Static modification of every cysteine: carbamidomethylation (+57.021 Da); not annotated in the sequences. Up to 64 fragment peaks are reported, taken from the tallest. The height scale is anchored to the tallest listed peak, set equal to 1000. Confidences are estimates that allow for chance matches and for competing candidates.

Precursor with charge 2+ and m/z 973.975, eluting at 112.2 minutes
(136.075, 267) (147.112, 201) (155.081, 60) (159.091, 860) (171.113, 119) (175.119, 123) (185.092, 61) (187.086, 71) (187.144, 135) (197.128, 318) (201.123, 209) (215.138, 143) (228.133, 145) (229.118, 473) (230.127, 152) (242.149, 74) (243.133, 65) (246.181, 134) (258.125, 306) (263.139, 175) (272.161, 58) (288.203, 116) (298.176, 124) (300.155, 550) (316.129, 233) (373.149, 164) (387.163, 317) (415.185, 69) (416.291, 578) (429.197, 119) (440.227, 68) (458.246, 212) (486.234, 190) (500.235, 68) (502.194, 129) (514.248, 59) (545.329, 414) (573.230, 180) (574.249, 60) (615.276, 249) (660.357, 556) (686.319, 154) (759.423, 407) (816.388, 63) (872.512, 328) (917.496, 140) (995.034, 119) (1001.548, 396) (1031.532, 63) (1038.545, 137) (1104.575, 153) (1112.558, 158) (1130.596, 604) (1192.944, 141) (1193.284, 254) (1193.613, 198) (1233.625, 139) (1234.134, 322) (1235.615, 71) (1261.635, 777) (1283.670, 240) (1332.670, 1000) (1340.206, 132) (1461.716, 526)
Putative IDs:
* LDAWEAMEELVDEGLVK 0.99
Modifications: none | Theoretical neutral mass: 1945.9343 Da | Explained intensity: 69% | Cleavages seen: 14 of 16 | Order taken from the database: L1-D2, G14-L15
Interpreted peaks:
147.112,y1
159.091,immonium W
171.113,int. GL
201.123,a2
215.138,int. EL-CO
229.118,b2
230.127,int. AW-CO
243.133,int. EL
246.181,y2
258.125,int. AW
272.161,a3
300.155,b3
316.129,int. WE
373.149,int. DAW
387.163,int. AWE
415.185,int. DEGL
416.291,y4
486.234,b4
502.194,int. DAWE
545.329,y5
615.276,b5
660.357,y6
686.319,b6
759.423,y7
872.512,y8
1001.548,y9
1130.596,y10
1261.635,y11
1332.670,y12
1461.716,y13

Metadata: Material from Homo sapiens was analysed. Experimental condition: material: lung tissue; clinical group: adjacent non-malignant lung tissue; method: nanoLC-MS/MS, Q Exactive Plus, data-dependent, label-free. Fragmentation type: HCD.